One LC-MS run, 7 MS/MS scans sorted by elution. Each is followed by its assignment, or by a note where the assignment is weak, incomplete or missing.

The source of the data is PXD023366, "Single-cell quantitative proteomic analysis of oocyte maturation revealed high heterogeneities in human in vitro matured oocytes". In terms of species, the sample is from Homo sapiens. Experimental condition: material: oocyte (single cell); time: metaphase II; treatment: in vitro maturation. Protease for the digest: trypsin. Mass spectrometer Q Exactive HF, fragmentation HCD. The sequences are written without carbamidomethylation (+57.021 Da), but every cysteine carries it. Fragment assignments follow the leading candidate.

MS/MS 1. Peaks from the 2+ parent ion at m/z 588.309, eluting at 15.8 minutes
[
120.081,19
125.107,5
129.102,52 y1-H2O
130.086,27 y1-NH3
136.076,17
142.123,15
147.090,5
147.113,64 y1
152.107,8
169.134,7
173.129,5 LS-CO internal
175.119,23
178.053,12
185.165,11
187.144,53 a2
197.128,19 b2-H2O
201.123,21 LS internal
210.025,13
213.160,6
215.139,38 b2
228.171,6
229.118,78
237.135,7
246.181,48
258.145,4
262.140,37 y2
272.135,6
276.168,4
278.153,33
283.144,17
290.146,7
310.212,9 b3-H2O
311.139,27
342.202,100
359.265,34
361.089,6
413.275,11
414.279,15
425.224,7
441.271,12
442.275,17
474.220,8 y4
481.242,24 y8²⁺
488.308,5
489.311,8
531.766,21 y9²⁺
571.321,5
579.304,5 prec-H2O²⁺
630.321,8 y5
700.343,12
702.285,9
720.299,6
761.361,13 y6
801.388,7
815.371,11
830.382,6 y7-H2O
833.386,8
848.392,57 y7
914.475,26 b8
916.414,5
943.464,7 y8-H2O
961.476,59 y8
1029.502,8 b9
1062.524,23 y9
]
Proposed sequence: LTLSMRPDDK [very strong, 99%]
Cleavages seen: 8 of 9; Source protein: Presequence protease, mitochondrial (PITRM1, Q5JRX3); Organism: Homo sapiens

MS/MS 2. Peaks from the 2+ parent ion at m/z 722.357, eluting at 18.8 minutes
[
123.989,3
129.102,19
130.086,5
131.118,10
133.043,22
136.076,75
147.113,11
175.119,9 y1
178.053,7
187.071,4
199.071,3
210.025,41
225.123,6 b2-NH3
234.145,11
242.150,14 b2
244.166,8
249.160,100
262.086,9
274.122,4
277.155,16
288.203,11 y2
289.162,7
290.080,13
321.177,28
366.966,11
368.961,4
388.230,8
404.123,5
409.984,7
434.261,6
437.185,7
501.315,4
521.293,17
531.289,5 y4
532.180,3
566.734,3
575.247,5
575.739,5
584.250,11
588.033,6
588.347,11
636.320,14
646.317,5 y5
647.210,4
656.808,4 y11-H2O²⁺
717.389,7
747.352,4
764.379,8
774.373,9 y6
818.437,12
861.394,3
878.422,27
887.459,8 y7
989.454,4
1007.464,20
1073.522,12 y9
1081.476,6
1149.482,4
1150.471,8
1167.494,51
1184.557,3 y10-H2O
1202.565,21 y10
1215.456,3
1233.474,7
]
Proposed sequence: IQEGEIQDQDLR [strong, 90%]
Cleavages seen: 8 of 11; Source protein: Centrosome-associated protein CEP250 (CEP250, Q9BV73); Organism: Homo sapiens
Another precursor seems to contribute: YICENQDSISSK, charge 2, m/z 722.32; its peaks: y1 147.113, y2 234.145, b2 277.155, y3 321.177, y4 434.261, b3 437.185, y5 521.293, y6 636.320, y7 764.379, y8 878.422, y9 1007.464, y10 1167.494

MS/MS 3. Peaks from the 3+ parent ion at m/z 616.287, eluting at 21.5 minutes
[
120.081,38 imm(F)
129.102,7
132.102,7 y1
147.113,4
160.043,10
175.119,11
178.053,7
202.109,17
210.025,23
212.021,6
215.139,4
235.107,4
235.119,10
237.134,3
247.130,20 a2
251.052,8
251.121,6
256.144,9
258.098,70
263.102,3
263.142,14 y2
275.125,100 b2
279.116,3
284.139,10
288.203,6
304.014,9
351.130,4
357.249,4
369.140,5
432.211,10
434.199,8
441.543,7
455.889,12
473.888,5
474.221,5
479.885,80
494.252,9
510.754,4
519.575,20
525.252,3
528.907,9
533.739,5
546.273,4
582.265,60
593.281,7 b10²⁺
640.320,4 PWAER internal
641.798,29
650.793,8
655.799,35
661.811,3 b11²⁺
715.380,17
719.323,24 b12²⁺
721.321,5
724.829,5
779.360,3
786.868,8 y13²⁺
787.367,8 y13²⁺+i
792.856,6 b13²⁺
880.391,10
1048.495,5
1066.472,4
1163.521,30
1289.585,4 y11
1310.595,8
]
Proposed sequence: HHPWAERPSSHDFMI [very strong, 99%]
Cleavages seen: 7 of 14; Source protein: NACHT, LRR and PYD domains-containing protein 2 (NLRP2, Q9NX02); Organism: Homo sapiens

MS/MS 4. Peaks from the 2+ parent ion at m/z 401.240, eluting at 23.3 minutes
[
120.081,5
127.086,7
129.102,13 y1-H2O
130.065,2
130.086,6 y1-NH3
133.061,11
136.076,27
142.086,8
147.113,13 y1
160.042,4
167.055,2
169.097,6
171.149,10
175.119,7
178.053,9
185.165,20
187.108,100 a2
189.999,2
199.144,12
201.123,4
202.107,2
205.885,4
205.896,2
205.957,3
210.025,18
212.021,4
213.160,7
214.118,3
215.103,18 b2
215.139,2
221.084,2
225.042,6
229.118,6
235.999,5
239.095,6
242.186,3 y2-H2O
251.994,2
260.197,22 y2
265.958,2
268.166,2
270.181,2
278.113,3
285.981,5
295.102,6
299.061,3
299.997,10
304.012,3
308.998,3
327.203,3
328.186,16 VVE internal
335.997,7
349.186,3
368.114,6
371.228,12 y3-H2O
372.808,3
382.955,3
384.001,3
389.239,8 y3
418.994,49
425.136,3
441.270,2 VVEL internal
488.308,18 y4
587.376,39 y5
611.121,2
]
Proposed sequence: DVVVELK [very strong, 99%]
Cleavages seen: 5 of 6; Source protein: U6 snRNA-associated Sm-like protein LSm2 (LSM2, Q9Y333); Organism: Homo sapiens

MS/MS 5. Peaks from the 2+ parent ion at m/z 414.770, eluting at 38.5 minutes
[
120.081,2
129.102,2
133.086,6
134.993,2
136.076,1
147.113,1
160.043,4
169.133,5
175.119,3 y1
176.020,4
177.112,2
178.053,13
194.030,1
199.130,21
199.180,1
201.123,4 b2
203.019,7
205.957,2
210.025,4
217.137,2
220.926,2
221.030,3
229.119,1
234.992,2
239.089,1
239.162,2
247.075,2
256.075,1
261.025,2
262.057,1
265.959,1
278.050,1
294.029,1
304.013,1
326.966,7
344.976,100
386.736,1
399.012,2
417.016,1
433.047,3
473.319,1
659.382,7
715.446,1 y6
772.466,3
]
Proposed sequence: LSLNILR [weak, 45%] or LSINLLR [weak, 45%]
These differ only by I and L, which have the same mass.

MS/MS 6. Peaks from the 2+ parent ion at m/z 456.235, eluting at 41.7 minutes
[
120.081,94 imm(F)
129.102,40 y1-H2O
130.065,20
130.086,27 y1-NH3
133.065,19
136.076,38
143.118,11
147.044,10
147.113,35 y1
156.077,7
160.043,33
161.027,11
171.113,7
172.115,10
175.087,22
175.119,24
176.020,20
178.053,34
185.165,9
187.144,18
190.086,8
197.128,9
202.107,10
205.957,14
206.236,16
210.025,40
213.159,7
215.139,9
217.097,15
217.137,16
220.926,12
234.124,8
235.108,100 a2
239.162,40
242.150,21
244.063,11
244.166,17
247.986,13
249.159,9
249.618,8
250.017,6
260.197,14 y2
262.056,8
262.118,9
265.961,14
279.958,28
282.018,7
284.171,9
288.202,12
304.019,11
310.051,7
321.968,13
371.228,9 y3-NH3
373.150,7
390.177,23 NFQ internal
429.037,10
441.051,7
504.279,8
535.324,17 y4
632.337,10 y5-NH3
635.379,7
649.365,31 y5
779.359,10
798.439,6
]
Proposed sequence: DFNFQLK [weak, 60%] or DFNQFIK [very weak, 35%]
More than one sequence is compatible with the scan.

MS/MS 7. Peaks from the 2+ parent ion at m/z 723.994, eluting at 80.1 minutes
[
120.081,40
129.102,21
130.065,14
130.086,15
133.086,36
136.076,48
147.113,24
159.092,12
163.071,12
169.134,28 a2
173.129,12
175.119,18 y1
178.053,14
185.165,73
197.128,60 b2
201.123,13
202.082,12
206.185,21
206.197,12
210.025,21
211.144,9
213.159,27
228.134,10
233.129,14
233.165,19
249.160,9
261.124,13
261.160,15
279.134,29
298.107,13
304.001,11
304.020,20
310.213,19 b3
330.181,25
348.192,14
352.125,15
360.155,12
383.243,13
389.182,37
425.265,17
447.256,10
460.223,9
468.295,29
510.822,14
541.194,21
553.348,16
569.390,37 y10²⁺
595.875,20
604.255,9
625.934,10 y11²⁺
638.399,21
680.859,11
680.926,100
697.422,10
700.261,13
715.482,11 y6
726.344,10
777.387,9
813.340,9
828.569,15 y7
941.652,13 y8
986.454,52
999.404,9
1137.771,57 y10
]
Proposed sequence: VPIPVLLVSLLKR [very strong, 99%]
Cleavages seen: 6 of 12; Source protein: NACHT, LRR and PYD domains-containing protein 11 (NLRP11, P59045); Organism: Homo sapiens